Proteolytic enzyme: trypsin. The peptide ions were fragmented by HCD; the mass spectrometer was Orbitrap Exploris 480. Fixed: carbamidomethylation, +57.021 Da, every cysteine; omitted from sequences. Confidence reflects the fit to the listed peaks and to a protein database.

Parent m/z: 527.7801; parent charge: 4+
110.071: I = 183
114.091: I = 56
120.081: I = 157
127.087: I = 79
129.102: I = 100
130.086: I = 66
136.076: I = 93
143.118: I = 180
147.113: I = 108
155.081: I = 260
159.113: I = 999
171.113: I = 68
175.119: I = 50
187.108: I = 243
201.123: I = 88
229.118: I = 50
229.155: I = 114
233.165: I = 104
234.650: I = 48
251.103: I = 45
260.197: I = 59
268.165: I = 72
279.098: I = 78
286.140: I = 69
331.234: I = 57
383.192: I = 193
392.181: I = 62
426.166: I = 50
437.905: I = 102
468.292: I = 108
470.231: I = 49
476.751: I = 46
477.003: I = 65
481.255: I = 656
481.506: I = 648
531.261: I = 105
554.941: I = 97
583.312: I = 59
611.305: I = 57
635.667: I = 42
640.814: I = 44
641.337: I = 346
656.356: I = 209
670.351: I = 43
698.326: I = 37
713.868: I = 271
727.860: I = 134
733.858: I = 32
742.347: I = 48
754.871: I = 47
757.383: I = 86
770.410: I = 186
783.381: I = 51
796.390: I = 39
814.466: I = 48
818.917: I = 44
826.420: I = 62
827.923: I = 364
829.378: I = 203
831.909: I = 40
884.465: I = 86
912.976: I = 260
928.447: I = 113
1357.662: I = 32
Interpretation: SVPGLDIDGDRIISSDHALK (99%)
Chemical formula: C90H150N26O32; Precursor mass error: +0.2 ppm; Matched intensity: 74%; Backbone bonds with an ion: 13 of 19; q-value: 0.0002
Explained peaks:
159.113 a2
481.255 y18^4+
481.506 y18^4+ isotope
827.923 y15^2+
641.337 y18^3+
713.868 y13^2+
155.081 internal-PG
912.976 y17^2+
187.108 b2
656.356 y12^2+
383.192 internal-PGLD
770.410 y14^2+
110.071 imm H
143.118 internal-GL-CO
147.113 y1
468.292 y4
437.905 y12^3+
129.102 y1-H2O
201.123 internal-IS
884.465 y16^2+
757.383 y7
127.087 internal-PG-CO
268.165 internal-PGL
286.140 internal-GLD
171.113 internal-GL
130.086 y1-NH3
260.197 y2
331.234 y3
611.305 b12-NH3^2+
229.118 internal-LD
234.650 y4^2+
818.917 y15-H2O^2+
670.351 y6